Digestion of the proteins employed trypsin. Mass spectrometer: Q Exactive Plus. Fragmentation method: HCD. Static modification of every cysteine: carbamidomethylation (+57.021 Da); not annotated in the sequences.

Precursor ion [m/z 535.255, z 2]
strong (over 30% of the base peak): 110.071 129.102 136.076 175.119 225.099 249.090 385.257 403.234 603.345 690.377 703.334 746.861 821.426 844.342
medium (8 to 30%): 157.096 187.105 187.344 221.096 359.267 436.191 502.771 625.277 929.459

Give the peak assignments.
mz,ion
175.119,y1 +R
403.234,y3 +VE
603.345,y5 +SL
690.377,y6 +S
249.090,b2 +M[Oxidation]T
221.096,a2

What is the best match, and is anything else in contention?
#1 M[Oxidation]TMSSLVER (0.99)

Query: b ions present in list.
b2.

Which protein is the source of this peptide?
Myotubularin-related protein 5 (SBF1, O95248), residues 1117 to 1125.